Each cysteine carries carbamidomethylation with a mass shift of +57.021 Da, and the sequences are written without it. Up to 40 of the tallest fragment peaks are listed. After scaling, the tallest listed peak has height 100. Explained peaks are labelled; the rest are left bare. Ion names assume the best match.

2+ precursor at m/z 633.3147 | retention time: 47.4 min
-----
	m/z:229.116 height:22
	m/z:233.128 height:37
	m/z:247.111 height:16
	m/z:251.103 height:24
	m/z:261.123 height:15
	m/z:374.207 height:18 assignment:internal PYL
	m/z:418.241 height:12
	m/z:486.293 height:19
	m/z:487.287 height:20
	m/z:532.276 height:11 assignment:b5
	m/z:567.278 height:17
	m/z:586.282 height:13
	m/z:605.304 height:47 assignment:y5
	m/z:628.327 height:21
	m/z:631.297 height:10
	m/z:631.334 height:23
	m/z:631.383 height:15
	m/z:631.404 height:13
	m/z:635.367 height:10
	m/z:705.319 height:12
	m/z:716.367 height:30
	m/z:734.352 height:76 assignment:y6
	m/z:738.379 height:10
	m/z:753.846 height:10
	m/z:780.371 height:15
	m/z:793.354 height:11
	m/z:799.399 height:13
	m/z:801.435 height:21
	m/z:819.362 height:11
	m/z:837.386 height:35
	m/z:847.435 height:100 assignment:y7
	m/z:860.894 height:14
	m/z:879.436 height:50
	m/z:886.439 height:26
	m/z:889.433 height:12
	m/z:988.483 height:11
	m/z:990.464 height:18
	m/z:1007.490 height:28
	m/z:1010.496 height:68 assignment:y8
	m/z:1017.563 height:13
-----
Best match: GTPYLEAMIDR
Reliability: 90%
PTMs: none
Elemental formula: C55H88N14O18S
Theoretical neutral mass: 1264.6122 Da
Share of listed intensity explained: 34%
Cleavages seen: 4 of 10
From protein: Sec1 family domain-containing protein MIP3 (MIP3, F4IP69)
Organism: Arabidopsis thaliana
Measured neutral mass: 1264.615 Da
Stretches of unproven order: G1-P3, A7-R11

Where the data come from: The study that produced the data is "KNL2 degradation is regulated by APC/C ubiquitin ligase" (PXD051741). Sample source (organism): Arabidopsis thaliana. Sample conditions: extract: IgG bead affinity purification, in-gel tryptic digest. Proteins were proteolysed with trypsin. The instrument in this experiment was maXis.